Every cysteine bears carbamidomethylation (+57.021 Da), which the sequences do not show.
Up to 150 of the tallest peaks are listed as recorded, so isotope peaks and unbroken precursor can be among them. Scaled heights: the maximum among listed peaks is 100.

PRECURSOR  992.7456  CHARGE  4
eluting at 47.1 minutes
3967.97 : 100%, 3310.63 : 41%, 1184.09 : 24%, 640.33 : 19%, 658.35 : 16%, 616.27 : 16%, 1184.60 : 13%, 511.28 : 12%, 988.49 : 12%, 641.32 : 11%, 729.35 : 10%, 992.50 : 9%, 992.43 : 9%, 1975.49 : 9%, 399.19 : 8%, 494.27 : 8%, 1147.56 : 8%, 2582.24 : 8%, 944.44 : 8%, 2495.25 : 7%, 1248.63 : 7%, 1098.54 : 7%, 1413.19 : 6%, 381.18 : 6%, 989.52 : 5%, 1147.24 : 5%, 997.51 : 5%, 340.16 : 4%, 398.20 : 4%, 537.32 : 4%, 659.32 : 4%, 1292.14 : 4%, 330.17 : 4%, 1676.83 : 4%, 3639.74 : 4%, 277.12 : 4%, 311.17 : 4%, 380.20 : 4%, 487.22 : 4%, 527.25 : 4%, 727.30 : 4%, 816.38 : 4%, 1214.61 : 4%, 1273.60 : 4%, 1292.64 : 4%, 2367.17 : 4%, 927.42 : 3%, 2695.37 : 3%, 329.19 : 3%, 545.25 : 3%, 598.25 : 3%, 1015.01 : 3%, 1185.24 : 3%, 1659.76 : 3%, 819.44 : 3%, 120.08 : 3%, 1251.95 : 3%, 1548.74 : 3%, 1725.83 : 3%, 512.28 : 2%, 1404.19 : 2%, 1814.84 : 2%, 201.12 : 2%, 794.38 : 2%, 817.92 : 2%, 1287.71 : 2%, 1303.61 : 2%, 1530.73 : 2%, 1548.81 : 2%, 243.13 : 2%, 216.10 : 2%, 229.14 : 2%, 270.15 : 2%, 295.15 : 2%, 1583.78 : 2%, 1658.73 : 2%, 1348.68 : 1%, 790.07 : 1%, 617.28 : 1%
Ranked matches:
- QSISLEPGGQFELSGAPLETLHQTCAEVNSHLYQVK (0.90)
Modified residues: only the fixed ones | Calculated monoisotopic mass: 3966.9422 Da | Error: +2.8 ppm | Bond coverage: 14 of 35 | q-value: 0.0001 | Observed mass: 3966.953 Da | Stretches of unproven order: Q1-S2, S4-L5, P7-Q10, F11-E12, P17-H22, T24-V28, N29-H31, L32-K36
Ions assigned:
- y8^3, 330.17
- y13, 1548.74
- y14, 1676.83
- y20, 2367.17
- y20^2, 1184.09
- y22, 2495.25
- y23, 2582.24
- y24, 2695.37
- y30, 3310.63
- y31^3, 1147.24
- y33, 3639.74
- b2, 216.10
- b6, 658.35
- b10, 997.51
- b12, 1273.60
- b15, 1530.73
- b31^2, 1659.76
- y25-NH3^2, 1404.19
- b3-H2O, 311.17
- b4-H2O, 398.20
- b4-NH3, 399.19
- b5-H2O, 511.28
- b6-H2O, 640.33
- b6-NH3, 641.32
- b16-H2O, 1583.78
- prec-NH3^4, 988.49
- prec, 3967.97
- int SI, 201.12
- int PGGQ, 340.16
- int PGGQFE, 616.27
- imm(F), 120.08
- b5-H2O M+1, 512.28
- int PGGQFE M+1, 617.28
- y20^2 M+1, 1184.60

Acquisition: The biological material was derived from Arabidopsis thaliana. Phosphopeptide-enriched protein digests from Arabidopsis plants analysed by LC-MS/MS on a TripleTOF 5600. The proteins underwent trypsin digestion. The spectra were recorded on TripleTOF 5600.